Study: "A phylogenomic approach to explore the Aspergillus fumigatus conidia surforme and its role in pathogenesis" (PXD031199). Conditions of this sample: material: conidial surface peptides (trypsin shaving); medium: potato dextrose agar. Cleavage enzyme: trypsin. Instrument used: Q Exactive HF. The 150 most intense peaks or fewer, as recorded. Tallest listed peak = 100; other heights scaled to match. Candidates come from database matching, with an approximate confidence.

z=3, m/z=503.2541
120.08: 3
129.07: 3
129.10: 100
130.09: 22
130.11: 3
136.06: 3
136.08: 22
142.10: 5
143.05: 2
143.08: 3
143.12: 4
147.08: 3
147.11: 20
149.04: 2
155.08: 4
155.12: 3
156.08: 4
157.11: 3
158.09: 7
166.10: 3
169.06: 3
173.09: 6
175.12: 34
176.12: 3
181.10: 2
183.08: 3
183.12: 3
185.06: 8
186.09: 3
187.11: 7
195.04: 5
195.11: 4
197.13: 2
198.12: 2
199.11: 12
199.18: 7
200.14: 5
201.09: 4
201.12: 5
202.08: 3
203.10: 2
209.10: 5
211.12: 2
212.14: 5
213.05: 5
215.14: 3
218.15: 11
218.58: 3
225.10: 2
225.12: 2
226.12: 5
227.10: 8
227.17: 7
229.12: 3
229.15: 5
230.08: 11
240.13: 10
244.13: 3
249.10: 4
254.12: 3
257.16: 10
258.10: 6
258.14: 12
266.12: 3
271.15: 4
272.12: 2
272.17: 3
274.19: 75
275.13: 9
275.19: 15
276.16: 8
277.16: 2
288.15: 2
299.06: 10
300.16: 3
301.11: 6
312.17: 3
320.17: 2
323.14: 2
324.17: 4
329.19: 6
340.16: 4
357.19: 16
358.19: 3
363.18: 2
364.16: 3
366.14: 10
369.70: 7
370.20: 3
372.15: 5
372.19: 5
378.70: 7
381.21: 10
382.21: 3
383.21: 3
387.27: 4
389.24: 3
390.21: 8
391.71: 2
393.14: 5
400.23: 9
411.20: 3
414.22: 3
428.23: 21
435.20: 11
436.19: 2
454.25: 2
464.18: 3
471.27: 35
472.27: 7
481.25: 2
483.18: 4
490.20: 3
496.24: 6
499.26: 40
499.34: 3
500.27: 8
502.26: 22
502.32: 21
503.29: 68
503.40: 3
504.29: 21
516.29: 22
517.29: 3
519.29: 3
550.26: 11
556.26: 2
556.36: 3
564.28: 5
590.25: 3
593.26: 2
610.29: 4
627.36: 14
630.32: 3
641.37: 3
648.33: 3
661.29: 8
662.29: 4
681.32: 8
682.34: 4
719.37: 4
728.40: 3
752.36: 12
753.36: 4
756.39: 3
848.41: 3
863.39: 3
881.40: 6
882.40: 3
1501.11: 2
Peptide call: RAEAAKEAANDYAK - firm
Chemical formula: C63H102N20O23; Intensity explained: 40%; Bond coverage: 11 of 13; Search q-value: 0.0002; Order not fixed by the main ion series: R1-E3
Fragment assignments: 129.10 -> y1-H2O, 130.09 -> y1-NH3, 130.11 -> y1-H2O+i, 136.08 -> immonium Y, 147.11 -> y1, 200.14 -> y2-H2O, 201.12 -> y2-NH3, 211.12 -> b2-NH3, 218.15 -> y2, 272.12 -> int. AEA, 301.11 -> int. AND, 329.19 -> a3, 340.16 -> b3-NH3, 357.19 -> b3, 358.19 -> b3+i, 369.70 -> b7-H2O^2, 370.20 -> b7-NH3^2, 372.15 -> int. AAND, 378.70 -> b7^2, 381.21 -> y3, 382.21 -> y3+i, 393.14 -> int. NDY, 400.23 -> a4, 411.20 -> b4-NH3, 414.22 -> b8^2, 428.23 -> b4, 464.18 -> int. ANDY, 471.27 -> a5, 472.27 -> a5+i, 481.25 -> b5-H2O, 496.24 -> y4, 499.26 -> b5, 500.27 -> b5+i, 564.28 -> b11^2, 593.26 -> y5-NH3, 610.29 -> y5, 627.36 -> b6, 681.32 -> y6, 728.40 -> a7, 752.36 -> y7, 753.36 -> y7+i, 756.39 -> b7, 863.39 -> y8-H2O, 881.40 -> y8, 882.40 -> y8+i